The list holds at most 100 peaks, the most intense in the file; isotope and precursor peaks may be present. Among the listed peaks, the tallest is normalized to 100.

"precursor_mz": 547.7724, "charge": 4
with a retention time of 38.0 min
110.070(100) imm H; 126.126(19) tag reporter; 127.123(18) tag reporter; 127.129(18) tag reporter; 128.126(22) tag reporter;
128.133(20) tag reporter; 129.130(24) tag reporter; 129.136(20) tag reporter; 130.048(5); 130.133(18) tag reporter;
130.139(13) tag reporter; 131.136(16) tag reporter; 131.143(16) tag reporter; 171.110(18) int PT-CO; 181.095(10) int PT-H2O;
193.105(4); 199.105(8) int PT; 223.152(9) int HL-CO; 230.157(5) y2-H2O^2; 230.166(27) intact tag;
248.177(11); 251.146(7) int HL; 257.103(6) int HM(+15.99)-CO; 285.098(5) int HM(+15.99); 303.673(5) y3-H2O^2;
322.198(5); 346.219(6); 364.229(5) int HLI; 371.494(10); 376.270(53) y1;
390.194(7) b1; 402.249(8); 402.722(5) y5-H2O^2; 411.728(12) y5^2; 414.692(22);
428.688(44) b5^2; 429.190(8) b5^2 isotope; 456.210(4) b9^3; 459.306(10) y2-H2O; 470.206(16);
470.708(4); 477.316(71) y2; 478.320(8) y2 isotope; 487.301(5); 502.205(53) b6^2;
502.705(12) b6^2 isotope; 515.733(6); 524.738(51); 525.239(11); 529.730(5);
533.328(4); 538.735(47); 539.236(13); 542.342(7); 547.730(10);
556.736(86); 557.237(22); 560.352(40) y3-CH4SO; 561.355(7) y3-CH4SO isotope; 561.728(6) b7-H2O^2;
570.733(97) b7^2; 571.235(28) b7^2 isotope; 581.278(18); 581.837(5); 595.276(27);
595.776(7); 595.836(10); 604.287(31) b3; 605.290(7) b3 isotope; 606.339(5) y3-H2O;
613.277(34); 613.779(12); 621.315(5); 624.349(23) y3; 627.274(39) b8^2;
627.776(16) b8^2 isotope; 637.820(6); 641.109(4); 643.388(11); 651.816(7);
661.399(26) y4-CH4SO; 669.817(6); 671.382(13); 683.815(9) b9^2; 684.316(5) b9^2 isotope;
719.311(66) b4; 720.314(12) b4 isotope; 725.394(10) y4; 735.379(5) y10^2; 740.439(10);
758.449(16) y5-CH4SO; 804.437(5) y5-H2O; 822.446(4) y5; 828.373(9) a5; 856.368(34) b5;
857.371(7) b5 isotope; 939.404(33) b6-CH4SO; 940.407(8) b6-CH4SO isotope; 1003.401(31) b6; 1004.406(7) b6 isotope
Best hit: (+229.16)-C(+57.02)VDDHM(+15.99)HLIPTM(+15.99)TK(+229.16) (prob. 99%)
Elemental formula: C87[13C]8H156N22[15N]2O28S3 | Calculated mass: 2187.0892 Da | Precursor mass error: -13.1 ppm | Matched intensity: 71% | Cleavages seen: 12 of 13 | Protein match: Protein FAM136A (Fam136a, Q9CR98) | Protein positions: 114-127 | Neutral mass: 2187.060 Da | Order not shown by the fragments: V2-D3

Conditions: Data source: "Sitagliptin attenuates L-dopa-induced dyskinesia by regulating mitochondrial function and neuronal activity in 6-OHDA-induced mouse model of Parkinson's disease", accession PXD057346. The sample material stems from Mus musculus. Experimental condition: run type: fraction series; material: striatum; mixed conditions: vehicle + L-dopa and sitagliptin + L-dopa; fraction: fraction 01. Peptides were generated by digestion with trypsin. Fragmentation was carried out by HCD, with Orbitrap Exploris 240 as the instrument.